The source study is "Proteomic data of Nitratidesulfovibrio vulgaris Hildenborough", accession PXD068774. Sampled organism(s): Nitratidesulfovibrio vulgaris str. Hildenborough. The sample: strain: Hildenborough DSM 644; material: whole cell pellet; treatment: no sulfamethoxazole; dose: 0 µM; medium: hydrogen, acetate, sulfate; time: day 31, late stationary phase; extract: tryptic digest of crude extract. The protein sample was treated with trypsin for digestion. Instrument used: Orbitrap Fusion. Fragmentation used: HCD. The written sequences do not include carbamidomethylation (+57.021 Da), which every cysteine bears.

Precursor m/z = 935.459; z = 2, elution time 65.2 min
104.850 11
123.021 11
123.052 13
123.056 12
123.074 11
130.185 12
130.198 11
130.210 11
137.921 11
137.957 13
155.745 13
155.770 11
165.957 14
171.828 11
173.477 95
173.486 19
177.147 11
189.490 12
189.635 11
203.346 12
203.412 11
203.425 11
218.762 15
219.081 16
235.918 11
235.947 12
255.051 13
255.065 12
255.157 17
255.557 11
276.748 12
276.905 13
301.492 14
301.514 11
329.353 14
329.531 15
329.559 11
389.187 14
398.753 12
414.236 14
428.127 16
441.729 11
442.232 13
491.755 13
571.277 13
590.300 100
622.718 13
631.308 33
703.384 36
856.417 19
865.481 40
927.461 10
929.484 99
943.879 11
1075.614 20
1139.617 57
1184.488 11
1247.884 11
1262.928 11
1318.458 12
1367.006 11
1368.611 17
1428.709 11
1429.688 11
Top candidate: GDLGVECPLPELPAM[Oxidation]QK (90%)
PTMs: oxidation on M15 | Theoretical neutral mass: 1868.9012 Da | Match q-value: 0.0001 | Taxon: Nitratidesulfovibrio vulgaris | Precursor neutral mass: 1868.903 Da | Residues the ladder does not order: G1-V5, P8-L9, P10-E11, P13-K17
Annotation:
590.300: y5
929.484: y8
1139.617: y10
865.481: y8-CH4SO
703.384: y6
1075.614: y10-CH4SO
414.236: a5
571.277: b6
442.232: b5
1428.709: y12